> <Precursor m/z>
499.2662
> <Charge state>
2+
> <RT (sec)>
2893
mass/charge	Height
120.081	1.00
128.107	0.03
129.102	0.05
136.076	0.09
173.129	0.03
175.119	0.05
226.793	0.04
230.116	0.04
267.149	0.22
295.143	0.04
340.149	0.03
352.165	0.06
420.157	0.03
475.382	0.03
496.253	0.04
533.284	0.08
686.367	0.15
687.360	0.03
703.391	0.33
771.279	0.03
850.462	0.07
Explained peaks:
230.116,y2
533.284,y4
267.149,y4²⁺
703.391,y6
850.462,y7
295.143,b2
352.165,b3
686.367,y6-NH3
120.081,F immonium
Candidate peptides:
- FFGLFRPN | confident
Chemical formula: C50H68N12O10
Mass error: -0.3 ppm
Intensity explained: 80%
Cleavages seen: 5 of 7
Species: Olea europaea
Neutral mass: 996.518 Da
Termini: one end was not made by the enzyme

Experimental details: organism=Olea europaea subsp. europaea. Sample conditions: strain: cultivar Galega vulgar, embryogenic line; material: conditioned culture medium (secretome). Cleaved with trypsin. Mass spectrometer: Orbitrap Exploris 240.